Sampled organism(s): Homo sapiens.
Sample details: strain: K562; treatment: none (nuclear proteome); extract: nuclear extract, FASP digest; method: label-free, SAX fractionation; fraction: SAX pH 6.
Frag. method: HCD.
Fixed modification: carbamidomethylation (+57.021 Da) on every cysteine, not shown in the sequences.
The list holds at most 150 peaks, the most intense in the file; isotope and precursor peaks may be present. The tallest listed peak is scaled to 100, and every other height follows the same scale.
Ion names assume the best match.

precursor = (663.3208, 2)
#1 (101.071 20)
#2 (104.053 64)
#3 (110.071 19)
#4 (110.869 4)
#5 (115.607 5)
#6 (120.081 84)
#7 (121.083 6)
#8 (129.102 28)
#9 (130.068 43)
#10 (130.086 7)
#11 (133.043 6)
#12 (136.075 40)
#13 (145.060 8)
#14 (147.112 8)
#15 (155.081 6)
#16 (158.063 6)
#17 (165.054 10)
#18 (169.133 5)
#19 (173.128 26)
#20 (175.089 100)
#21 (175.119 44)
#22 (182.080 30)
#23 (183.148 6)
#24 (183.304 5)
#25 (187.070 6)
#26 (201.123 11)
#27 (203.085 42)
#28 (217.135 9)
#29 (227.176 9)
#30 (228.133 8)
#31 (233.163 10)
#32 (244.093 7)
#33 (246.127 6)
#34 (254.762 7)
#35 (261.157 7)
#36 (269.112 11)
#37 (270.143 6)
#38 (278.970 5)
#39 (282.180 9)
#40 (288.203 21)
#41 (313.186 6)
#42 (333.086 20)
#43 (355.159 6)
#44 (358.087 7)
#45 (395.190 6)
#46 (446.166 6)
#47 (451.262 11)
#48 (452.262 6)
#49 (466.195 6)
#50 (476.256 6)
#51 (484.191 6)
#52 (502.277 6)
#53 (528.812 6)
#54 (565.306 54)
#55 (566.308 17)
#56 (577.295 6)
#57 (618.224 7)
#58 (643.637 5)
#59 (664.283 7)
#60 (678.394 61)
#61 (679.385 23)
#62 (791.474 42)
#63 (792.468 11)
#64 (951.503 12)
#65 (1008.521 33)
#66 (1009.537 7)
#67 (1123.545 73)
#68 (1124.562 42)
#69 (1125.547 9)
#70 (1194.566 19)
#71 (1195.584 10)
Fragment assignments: 175.12 y1, 288.20 y2, 451.26 y3, 565.31 y4, 678.39 y5, 791.47 y6, 951.50 y7, 476.26 y7²⁺, 1008.52 y8, 1123.55 y9, 1194.57 y10, 203.09 b2, 175.09 a2, 187.07 internal AN[+0.9840], 227.18 internal LL, 228.13 internal LN, 244.09 internal AN[+0.9840]G, 333.09 internal N[+0.9840]GC, 446.17 internal N[+0.9840]GCL, 104.05 imm. M, 133.04 imm. C(cam), 136.08 imm. Y, 452.26 y3+i, 566.31 y4+i
Best hit: MAN[+0.9840]GCLLNYLR
How sure: confident, 99%
Modifications: deamidation on N3 | Precursor error: +0.2 ppm | Backbone bonds with an ion: 10 of 10 | Neutral mass: 1324.627 Da | Stretches of unproven order: none